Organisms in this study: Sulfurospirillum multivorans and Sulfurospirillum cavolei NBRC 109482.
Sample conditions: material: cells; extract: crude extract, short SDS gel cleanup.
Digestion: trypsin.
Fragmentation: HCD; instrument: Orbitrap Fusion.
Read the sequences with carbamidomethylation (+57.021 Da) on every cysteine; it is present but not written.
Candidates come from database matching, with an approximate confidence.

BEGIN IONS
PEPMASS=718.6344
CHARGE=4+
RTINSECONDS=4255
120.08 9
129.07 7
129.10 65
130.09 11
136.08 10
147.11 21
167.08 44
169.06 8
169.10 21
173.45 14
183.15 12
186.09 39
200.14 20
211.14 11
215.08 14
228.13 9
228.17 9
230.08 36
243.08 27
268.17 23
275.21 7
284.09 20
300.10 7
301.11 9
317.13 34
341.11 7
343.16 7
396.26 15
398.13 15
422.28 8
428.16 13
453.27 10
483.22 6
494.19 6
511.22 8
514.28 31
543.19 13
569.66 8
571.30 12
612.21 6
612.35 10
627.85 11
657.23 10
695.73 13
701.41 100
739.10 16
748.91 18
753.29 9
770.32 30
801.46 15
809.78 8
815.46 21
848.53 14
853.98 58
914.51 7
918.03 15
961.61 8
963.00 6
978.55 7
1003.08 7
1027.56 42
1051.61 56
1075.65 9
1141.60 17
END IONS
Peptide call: [Gln->pyro-Glu]-QMGQDNLPAVKPILEINPEHEIFKK [confident, 99%]
Modified residues: cyclisation to pyroglutamate on the N-terminus
Elemental formula: C130H207N33O38S
Mass error: +2.9 ppm
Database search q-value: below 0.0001
From protein: Chaperone protein HtpG (htpG, A0AA86AMI3)
Order not fixed by the main ion series: Q1-M2, A9-V10, P12-I13, L14-E15, P18-E19, H20-I22
Peak annotations:
ion	m/z
y1	147.11
y2	275.21
y3	422.28
y6	801.46
y8	1027.56
y8++	514.28
y9	1141.60
y9++	571.30
y10++	627.85
y12++	748.91
y14++	853.98
y14+++	569.66
y15++	918.03
y15+++	612.35
y17++	1003.08
y18++	1051.61
y18+++	701.41
y19+++	739.10
y21+++	815.46
b2	243.08
b3	300.10
b4	428.16
b5	543.19
b6	657.23
b7	770.32
y1-H2O	129.10
y1-NH3	130.09
b7-NH3	753.29
b18-NH3++	963.00
a2	215.08
internal-PA	169.10
internal-LP-CO	183.15
internal-GQ	186.09
internal-NL-CO	200.14
internal-LP	211.14
internal-NL	228.13
internal-VK	228.17
internal-DN	230.08
internal-PAV	268.17
internal-GQD	301.11
internal-MGQ	317.13
internal-DNL	343.16
internal-PAVK	396.26
internal-PILE	453.27
immonium F	120.08